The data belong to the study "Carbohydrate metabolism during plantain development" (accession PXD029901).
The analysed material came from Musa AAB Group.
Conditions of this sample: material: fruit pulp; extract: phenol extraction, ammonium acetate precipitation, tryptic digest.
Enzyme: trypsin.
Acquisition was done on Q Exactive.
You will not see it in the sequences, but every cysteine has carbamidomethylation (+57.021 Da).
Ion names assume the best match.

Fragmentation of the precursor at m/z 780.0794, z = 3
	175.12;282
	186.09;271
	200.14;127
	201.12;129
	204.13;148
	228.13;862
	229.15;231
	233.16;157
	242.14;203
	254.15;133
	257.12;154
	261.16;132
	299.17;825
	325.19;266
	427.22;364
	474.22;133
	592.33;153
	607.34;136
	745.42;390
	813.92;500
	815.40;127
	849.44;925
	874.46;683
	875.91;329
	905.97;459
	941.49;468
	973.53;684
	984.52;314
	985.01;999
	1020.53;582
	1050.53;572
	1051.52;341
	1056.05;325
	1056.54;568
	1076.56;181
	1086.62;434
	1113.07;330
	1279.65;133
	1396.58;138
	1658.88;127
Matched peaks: 175.12 [y1 +R] | 592.33 [y4 +NRF] | 813.92 [y14++] | 849.44 [y15++ +A] | 905.97 [y16++ +I] | 941.49 [y17++ +A] | 985.01 [y18++ +S] | 1020.53 [y19++ +A] | 1056.05 [y20++ +A] | 1113.07 [y21++ +N] | 228.13 [b2 +IN] | 299.17 [b3 +A] | 200.14 [a2] | 186.09 [internal-NA] | 257.12 [internal-NAA]
Potential peptides:
1. INAASAIASGTILGVYEDNRFR [0.90]
Modifications: none
Formula: C102H164N30O33
Calculated mass: 2337.2077 Da
Error: +3.7 ppm
Matched intensity: 51%
From protein: (wild Malaysian banana) hypothetical protein (GSMUA_33590.1, A0A804JXZ6)
Observed mass: 2337.216 Da
Residues whose order the peaks leave open: S9-D18, N19-F21